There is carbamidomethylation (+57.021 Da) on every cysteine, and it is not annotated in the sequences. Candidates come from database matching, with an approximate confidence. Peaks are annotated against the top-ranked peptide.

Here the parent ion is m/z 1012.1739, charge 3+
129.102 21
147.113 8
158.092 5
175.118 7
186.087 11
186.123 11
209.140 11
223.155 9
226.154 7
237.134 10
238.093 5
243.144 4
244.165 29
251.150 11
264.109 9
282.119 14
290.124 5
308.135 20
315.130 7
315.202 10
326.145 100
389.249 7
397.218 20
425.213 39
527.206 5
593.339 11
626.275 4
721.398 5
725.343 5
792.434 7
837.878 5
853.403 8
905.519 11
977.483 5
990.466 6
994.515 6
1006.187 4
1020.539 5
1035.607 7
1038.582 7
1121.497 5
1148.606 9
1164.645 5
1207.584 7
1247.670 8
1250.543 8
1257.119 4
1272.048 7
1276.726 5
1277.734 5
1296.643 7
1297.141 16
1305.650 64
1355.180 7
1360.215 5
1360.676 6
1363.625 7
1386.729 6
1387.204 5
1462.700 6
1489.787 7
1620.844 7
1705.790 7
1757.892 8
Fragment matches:
- 147.113: y1
- 389.249: y3
- 593.339: y5
- 721.398: y6
- 792.434: y7
- 905.519: y8
- 1020.539: y9
- 1148.606: y10
- 1247.670: y11
- 1489.787: y13
- 1620.844: y14
- 1757.892: y15
- 1207.584: y21^2
- 1257.119: y22^2
- 1305.650: y23^2
- 1355.180: y24^2
- 326.145: b3
- 425.213: b4
- 837.878: b15^2
- 129.102: y1-H2O
- 1296.643: y23-H2O^2
- 1297.141: y23-NH3^2
- 308.135: b3-H2O
- 397.218: a4
- 158.092: internal QG-CO
- 186.087: internal QG
- 209.140: internal HV-CO
- 237.134: internal HV
- 243.144: internal NK
- 626.275: internal PVGEDQ
Likeliest peptide: STHVPVGEDQVQHMELVQDLAQGFNKK [secure]
Molecular formula: C131H208N38O43S
Precursor error: +0.7 ppm
Intensity explained: 64%
Bond coverage: 17 of 26

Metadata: The material is from Homo sapiens. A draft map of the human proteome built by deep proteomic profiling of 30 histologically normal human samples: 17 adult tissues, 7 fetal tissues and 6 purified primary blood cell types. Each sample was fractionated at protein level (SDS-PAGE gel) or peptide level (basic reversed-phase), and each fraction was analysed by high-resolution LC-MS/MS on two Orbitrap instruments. Experimental condition: clinical group: histologically normal; time: fetal; material: testis; extract: basic reversed-phase peptide fractionation; method: basic reversed-phase fractionation, LTQ Orbitrap Elite; fraction: 11. For digestion, trypsin was used. Method used for fragmentation: HCD.